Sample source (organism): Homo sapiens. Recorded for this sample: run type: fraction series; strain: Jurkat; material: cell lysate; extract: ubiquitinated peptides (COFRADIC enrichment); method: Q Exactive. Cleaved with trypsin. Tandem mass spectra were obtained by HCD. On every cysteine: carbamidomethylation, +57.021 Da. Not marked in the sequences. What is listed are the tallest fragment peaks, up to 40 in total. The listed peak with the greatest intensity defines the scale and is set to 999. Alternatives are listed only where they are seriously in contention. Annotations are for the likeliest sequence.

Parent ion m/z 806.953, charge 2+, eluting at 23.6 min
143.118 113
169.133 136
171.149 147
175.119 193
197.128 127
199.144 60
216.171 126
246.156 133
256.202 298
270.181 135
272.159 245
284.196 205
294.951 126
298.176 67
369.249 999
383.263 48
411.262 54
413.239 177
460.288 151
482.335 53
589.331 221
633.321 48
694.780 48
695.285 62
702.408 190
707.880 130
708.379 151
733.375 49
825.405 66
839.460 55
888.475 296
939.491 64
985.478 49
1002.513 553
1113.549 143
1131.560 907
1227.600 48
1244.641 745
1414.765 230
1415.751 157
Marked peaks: 175.119 [y1]; 246.156 [y2]; 369.249 [b3]; 460.288 [y4]; 482.335 [b4]; 589.331 [y5]; 702.408 [y6]; 888.475 [y8]; 1002.513 [y9]; 1113.549 [y10-H2O]; 1131.560 [y10]; 1244.641 [y11]
Proposed peptides:
1) (+42.01)-VVKLENGEIETIAR: 60%
2) VVK(+42.01)LENGEIETIAR: 35%
The doubt is over which residue is modified.
Precursor neutral mass: 1611.891 Da